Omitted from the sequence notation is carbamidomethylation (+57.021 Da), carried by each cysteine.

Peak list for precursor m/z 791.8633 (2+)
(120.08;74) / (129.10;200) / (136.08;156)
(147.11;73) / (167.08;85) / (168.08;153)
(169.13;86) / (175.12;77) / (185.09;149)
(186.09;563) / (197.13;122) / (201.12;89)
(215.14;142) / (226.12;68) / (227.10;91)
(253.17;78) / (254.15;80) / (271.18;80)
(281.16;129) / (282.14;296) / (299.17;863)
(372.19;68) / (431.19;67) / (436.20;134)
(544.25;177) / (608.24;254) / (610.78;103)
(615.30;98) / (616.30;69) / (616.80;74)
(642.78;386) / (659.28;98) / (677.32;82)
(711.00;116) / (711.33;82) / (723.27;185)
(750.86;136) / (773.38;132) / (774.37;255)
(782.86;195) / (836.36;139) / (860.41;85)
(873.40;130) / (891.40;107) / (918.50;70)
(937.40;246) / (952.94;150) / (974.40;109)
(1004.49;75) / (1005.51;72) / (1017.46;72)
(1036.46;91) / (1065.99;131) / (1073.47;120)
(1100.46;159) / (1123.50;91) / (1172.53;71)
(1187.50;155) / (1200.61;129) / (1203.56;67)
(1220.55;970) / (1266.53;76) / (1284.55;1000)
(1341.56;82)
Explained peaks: [(136.08, "Imm-Y"), (167.08, "PS-H2O internal"), (168.08, "b2-H2O"), (175.12, "y1"), (185.09, "PS internal"), (186.09, "b2"), (197.13, "TL-H2O internal"), (215.14, "TL internal"), (271.18, "a3"), (281.16, "b3-H2O"), (282.14, "b3-NH3"), (299.17, "b3"), (436.20, "y3"), (544.25, "y5-CH4SO"), (608.24, "y5"), (610.78, "y11-CH4SO++"), (642.78, "y11++"), (659.28, "y6-CH4SO"), (677.32, "PSYTLD internal"), (723.27, "y6"), (782.86, "p-H2O++"), (836.36, "y7"), (873.40, "y8-CH4SO"), (937.40, "y8"), (1100.46, "y9"), (1123.50, "y10-CH4SO"), (1187.50, "y10"), (1220.55, "y11-CH4SO"), (1266.53, "y11-H2O"), (1284.55, "y11")]
Top candidate: QGIPSYTLDGDNM[Oxidation]R
P(correct): 99%
Modifications: oxidation on M13; Molecular formula: C65H103N19O25S; Theoretical neutral mass: 1581.7093 Da; Precursor mass error: +1.7 ppm; Intensity explained: 69%; Backbone bonds with an ion: 10 of 13; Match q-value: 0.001; Observed mass: 1581.712 Da; Stretches of unproven order: Q1-G2, G10-D11, N12-M13

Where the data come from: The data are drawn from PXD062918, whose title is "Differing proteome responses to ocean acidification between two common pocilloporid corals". organism=Stylophora pistillata. The study asks how two pocilloporid corals, Stylophora pistillata and Pocillopora damicornis, adjust their proteomes to ocean acidification. Colonies were kept for about two months in seawater at control (~480 ppm), moderate (~940 ppm) or high (~2800 ppm) pCO2, and whole-body tissue was analysed by label-free quantitative proteomics with three or more replicates per species and treatment. Sample details: material: whole body tissue; treatment: seawater pCO2 ~940 ppm; time: 62 days; medium: seawater at 28 C; method: Q Exactive HF, label-free. The proteins were cleaved with trypsin. Peptides were fragmented with HCD.